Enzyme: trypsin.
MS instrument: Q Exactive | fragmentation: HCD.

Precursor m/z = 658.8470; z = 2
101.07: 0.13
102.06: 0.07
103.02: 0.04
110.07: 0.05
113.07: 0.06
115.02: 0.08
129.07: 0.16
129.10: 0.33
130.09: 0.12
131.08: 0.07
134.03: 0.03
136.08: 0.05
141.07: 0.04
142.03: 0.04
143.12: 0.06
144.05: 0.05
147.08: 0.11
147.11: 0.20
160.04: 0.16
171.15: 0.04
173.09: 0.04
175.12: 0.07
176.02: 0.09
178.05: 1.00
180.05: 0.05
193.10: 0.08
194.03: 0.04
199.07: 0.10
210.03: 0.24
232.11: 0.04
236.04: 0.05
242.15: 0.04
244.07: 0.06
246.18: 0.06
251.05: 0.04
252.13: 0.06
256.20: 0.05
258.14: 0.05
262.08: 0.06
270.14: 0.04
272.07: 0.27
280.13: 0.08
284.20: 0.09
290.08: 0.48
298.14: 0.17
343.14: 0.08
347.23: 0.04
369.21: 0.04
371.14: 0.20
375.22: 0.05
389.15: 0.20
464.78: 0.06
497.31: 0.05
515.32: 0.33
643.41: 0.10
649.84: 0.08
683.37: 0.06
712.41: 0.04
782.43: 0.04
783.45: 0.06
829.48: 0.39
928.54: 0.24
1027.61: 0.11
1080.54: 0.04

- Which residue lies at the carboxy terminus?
  Lysine (K)

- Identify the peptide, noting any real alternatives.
  EC[Carbamidomethyl]VVGEKPATVK (0.99)

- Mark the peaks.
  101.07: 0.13 [?]
102.06: 0.07 [a1]
103.02: 0.04 [?]
110.07: 0.05 [?]
113.07: 0.06 [?]
115.02: 0.08 [?]
129.07: 0.16 [?]
129.10: 0.33 [y1-18]
130.09: 0.12 [y1-17]
131.08: 0.07 [?]
134.03: 0.03 [?]
136.08: 0.05 [?]
141.07: 0.04 [?]
142.03: 0.04 [?]
143.12: 0.06 [?]
144.05: 0.05 [?]
147.08: 0.11 [?]
147.11: 0.20 [y1]
160.04: 0.16 [?]
171.15: 0.04 [?]
173.09: 0.04 [internal AT]
175.12: 0.07 [?]
176.02: 0.09 [?]
178.05: 1.00 [?]
180.05: 0.05 [?]
193.10: 0.08 [?]
194.03: 0.04 [?]
199.07: 0.10 [?]
210.03: 0.24 [?]
232.11: 0.04 [?]
236.04: 0.05 [?]
242.15: 0.04 [?]
244.07: 0.06 [?]
246.18: 0.06 [y2]
251.05: 0.04 [?]
252.13: 0.06 [internal PAT-18]
256.20: 0.05 [?]
258.14: 0.05 [internal EK]
262.08: 0.06 [a2]
270.14: 0.04 [internal PAT]
272.07: 0.27 [b2-18]
280.13: 0.08 [?]
284.20: 0.09 [?]
290.08: 0.48 [b2]
298.14: 0.17 [?]
343.14: 0.08 [?]
347.23: 0.04 [y3]
369.21: 0.04 [internal PATV]
371.14: 0.20 [b3-18]
375.22: 0.05 [?]
389.15: 0.20 [b3]
464.78: 0.06 [y9^2+]
497.31: 0.05 [y5-18]
515.32: 0.33 [y5]
643.41: 0.10 [y6]
649.84: 0.08 [precursor-18^2+]
683.37: 0.06 [?]
712.41: 0.04 [?]
782.43: 0.04 [?]
783.45: 0.06 [?]
829.48: 0.39 [y8]
928.54: 0.24 [y9]
1027.61: 0.11 [y10]
1080.54: 0.04 [?]